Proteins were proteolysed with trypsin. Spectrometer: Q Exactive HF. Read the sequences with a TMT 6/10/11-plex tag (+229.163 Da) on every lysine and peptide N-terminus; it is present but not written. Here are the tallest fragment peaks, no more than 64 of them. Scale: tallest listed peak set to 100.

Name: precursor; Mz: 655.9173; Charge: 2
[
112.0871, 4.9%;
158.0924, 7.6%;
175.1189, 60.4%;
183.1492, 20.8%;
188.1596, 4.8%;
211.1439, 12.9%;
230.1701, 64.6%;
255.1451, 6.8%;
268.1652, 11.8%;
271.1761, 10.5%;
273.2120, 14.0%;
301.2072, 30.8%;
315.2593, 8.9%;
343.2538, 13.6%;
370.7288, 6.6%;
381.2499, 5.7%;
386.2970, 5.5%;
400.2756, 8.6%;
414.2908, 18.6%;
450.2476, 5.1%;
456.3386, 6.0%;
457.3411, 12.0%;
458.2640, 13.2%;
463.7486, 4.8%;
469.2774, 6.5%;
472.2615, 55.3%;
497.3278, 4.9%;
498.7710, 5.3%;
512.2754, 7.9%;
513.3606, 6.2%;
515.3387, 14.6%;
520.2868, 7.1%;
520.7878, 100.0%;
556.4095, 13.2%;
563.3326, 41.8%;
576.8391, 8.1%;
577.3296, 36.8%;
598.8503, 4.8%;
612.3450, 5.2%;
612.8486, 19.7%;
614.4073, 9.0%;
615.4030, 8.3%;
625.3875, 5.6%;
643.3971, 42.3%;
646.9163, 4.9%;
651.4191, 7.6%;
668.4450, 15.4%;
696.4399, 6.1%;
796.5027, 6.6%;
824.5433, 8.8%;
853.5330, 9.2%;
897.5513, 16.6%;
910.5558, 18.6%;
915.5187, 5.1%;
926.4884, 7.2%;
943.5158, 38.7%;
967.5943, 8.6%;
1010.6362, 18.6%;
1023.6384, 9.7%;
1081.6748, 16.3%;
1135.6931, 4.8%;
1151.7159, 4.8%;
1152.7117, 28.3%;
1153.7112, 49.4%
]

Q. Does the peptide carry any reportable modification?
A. No, nothing to report.

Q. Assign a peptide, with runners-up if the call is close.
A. {"ALTQPLGLLR": 0.99}

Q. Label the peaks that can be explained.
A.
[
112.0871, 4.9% [immonium R-NH3];
158.0924, 7.6% [y1-NH3];
175.1189, 60.4% [y1];
183.1492, 20.8% [unassigned];
188.1596, 4.8% [unassigned];
211.1439, 12.9% [unassigned];
230.1701, 64.6% [whole tag];
255.1451, 6.8% [unassigned];
268.1652, 11.8% [int PLG];
271.1761, 10.5% [y2-NH3];
273.2120, 14.0% [a1];
301.2072, 30.8% [b1];
315.2593, 8.9% [unassigned];
343.2538, 13.6% [unassigned];
370.7288, 6.6% [unassigned];
381.2499, 5.7% [int PLGL];
386.2970, 5.5% [a2];
400.2756, 8.6% [unassigned];
414.2908, 18.6% [b2];
450.2476, 5.1% [unassigned];
456.3386, 6.0% [unassigned];
457.3411, 12.0% [unassigned];
458.2640, 13.2% [unassigned];
463.7486, 4.8% [unassigned];
469.2774, 6.5% [unassigned];
472.2615, 55.3% [unassigned];
497.3278, 4.9% [b3-H2O];
498.7710, 5.3% [unassigned];
512.2754, 7.9% [unassigned];
513.3606, 6.2% [unassigned];
515.3387, 14.6% [b3];
520.2868, 7.1% [unassigned];
520.7878, 100.0% [unassigned];
556.4095, 13.2% [unassigned];
563.3326, 41.8% [unassigned];
576.8391, 8.1% [unassigned];
577.3296, 36.8% [unassigned];
598.8503, 4.8% [unassigned];
612.3450, 5.2% [unassigned];
612.8486, 19.7% [unassigned];
614.4073, 9.0% [unassigned];
615.4030, 8.3% [a4];
625.3875, 5.6% [b4-H2O];
643.3971, 42.3% [b4];
646.9163, 4.9% [p-H2O^2+];
651.4191, 7.6% [y6-NH3];
668.4450, 15.4% [y6];
696.4399, 6.1% [unassigned];
796.5027, 6.6% [y7];
824.5433, 8.8% [unassigned];
853.5330, 9.2% [b6];
897.5513, 16.6% [y8];
910.5558, 18.6% [b7];
915.5187, 5.1% [unassigned];
926.4884, 7.2% [unassigned];
943.5158, 38.7% [unassigned];
967.5943, 8.6% [unassigned];
1010.6362, 18.6% [y9];
1023.6384, 9.7% [b8];
1081.6748, 16.3% [unassigned];
1135.6931, 4.8% [unassigned];
1151.7159, 4.8% [unassigned];
1152.7117, 28.3% [unassigned];
1153.7112, 49.4% [unassigned]
]